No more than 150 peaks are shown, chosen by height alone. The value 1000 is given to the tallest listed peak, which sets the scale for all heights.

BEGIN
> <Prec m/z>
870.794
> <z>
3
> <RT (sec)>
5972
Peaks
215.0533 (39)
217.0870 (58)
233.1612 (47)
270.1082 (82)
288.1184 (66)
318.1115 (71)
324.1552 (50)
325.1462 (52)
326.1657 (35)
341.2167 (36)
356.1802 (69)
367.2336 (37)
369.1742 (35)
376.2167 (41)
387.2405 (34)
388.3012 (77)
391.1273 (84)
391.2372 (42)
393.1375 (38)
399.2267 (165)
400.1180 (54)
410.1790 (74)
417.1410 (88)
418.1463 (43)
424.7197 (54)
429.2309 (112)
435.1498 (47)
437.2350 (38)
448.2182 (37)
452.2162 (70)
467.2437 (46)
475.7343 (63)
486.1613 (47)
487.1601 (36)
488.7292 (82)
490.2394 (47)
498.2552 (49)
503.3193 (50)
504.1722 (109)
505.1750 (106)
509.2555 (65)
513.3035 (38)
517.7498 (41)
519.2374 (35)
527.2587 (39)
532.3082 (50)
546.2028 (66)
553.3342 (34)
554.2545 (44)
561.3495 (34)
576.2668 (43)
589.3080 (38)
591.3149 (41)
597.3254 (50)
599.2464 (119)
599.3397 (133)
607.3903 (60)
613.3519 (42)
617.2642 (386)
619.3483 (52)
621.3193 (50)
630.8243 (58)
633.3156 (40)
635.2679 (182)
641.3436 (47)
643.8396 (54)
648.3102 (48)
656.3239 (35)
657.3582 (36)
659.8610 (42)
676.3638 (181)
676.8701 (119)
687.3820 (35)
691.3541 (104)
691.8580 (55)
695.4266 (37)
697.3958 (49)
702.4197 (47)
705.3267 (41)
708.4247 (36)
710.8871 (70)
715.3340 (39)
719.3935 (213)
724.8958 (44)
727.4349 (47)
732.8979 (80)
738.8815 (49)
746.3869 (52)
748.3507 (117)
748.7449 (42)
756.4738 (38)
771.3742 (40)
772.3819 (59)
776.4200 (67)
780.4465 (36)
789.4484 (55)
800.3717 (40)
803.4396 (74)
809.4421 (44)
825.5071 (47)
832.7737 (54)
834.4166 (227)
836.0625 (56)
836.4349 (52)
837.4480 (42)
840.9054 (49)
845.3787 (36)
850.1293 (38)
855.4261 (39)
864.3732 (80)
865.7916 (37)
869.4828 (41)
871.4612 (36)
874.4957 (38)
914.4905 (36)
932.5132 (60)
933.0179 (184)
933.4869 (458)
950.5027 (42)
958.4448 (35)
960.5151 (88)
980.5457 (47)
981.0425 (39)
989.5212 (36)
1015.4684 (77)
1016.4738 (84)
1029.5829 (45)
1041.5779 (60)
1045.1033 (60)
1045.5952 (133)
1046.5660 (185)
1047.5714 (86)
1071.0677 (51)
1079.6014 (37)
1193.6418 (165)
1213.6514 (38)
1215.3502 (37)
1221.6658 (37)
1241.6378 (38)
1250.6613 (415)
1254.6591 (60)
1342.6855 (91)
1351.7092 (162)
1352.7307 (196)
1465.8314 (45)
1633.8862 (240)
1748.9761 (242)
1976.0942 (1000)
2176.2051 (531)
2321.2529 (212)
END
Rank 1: DATM(ox)SILDIGLLTGFIVDTDDLKK
Confidence in the match: 0.99
Close rivals: none
Chemical formula: C115H192N26O40S
Theoretical neutral mass: 2609.3510 Da
Explained intensity: 46%
Precursor neutral mass: 2609.360 Da
Order not shown by the fragments: D1-T3, I9-G10, T19-D20, D21-K24
Fragment annotation: 1976.0942: y18, 2176.2051: y20, 933.4869: y8, 1250.6613: y11, 617.2642: b6-H2O, 834.4166: y7, 719.3935: y6, 1046.5660: y9, 635.2679: b6, 676.3638: y12²⁺, 1193.6418: y10, 1351.7092: y12, 676.8701: y12²⁺ isotope, 748.3507: b7, 429.2309: SILD internal, 504.1722: b5-H2O, 1342.6855: b13-H2O, 417.1410: b4-H2O, 1047.5714: y9 isotope, 1016.4738: b10-H2O isotope, 270.1082: b3-H2O, 732.8979: y13²⁺, 1015.4684: b10-H2O, 288.1184: b3, 1045.1033: y19²⁺, 789.4484: y14²⁺, 503.3193: y4, 597.3254: y10²⁺, 435.1498: b4, 467.2437: y8²⁺, 809.4421: y15-NH3²⁺, 418.1463: b4-H2O isotope, 874.4957: y16²⁺, 1241.6378: b12-H2O, 1079.6014: y20-H2O²⁺, 780.4465: y14-H2O²⁺, 845.3787: b8-H2O, 958.4448: b9-H2O

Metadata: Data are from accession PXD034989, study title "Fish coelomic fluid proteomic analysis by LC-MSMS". Proteins were cut into peptides with trypsin. Recorded on timsTOF Pro.